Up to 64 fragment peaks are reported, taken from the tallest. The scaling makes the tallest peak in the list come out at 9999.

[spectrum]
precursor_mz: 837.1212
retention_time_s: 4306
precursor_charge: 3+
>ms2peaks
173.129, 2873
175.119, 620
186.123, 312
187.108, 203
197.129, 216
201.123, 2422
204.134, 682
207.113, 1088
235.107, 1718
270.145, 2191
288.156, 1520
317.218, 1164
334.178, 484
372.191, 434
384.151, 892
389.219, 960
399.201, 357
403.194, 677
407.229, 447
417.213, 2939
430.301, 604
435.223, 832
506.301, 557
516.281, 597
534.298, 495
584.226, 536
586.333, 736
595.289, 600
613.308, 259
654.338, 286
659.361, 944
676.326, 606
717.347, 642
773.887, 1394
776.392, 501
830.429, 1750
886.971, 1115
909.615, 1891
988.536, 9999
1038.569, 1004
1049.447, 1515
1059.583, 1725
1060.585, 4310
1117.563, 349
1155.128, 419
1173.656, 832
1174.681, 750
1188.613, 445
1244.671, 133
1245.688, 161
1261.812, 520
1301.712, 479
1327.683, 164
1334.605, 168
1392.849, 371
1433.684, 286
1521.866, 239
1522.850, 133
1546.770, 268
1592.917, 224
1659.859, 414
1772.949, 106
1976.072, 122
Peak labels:
204.134	y2
317.218	y3
430.301	y4
909.615	y9
1261.812	y12
1392.849	y13
1521.866	y14
1592.917	y15
1976.072	y19
988.536	y19++
1155.128	y22++
201.123	b2
288.156	b3
435.223	b4
534.298	b5
186.123	y2-H2O
187.108	y2-NH3
270.145	b3-H2O
417.213	b4-H2O
516.281	b5-H2O
173.129	a2
407.229	a4
506.301	a5
197.129	int. VP
207.113	int. SF-CO
235.107	int. SF
334.178	int. SFV
384.151	int. PGND
Peptide candidates:
* SLSFVPGNDAEMSKHPGLVLILGK (0.99)
PTMs: none
Calculated monoisotopic mass: 2508.3410 Da
Share of listed intensity explained: 58%
Backbone bonds with an ion: 12 of 23
Source protein: AT-rich interactive domain-containing protein 1B (Arid1b, E9Q4N7)
Protein positions: 2011-2034
Observed mass: 2508.342 Da

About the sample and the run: The origin of the sample is Mus musculus. Sample conditions: material: nuclear extract; extract: GFP-trap immunoprecipitate. Proteins were proteolysed with trypsin. Fragmentation was carried out by HCD, with Q Exactive HF-X as the instrument.